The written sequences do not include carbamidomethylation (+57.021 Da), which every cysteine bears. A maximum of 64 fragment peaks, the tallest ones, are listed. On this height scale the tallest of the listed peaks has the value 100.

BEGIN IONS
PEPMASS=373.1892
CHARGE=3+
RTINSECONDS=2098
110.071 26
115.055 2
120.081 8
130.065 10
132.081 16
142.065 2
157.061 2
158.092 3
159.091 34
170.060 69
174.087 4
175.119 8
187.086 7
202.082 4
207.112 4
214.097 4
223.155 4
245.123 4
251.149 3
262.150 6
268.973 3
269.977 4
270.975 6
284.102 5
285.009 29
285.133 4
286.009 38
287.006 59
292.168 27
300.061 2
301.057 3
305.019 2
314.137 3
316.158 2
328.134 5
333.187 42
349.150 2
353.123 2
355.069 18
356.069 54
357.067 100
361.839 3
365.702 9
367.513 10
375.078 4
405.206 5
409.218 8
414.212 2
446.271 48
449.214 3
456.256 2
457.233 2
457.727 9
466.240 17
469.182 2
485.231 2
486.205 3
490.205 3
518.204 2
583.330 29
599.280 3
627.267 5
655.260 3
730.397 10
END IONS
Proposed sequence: WNSFHIASR (confidence 0.99)
PTMs: none; Chemical formula: C51H72N16O13; Bond coverage: 8 of 8; Organism: Homo sapiens; Observed mass: 1116.546 Da; Residues the ladder does not order: none
Peak labels: 175.119 y1 | 262.150 y2 | 333.187 y3 | 446.271 y4 | 583.330 y5 | 292.168 y5^2 | 730.397 y6 | 365.702 y6^2 | 409.218 y7^2 | 466.240 y8^2 | 158.092 y1-NH3 | 245.123 y2-NH3 | 316.158 y3-NH3 | 457.233 y8-H2O^2 | 457.727 y8-NH3^2 | 284.102 b2-NH3 | 518.204 b4-NH3 | 655.260 b5-NH3 | 328.134 b5-NH3^2 | 367.513 parent-NH3^3 | 349.150 internal NSF | 486.205 internal NSFH | 110.071 imm(H) | 120.081 imm(F) | 159.091 imm(W)

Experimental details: Sample: Homo sapiens. Fragmentation | HCD.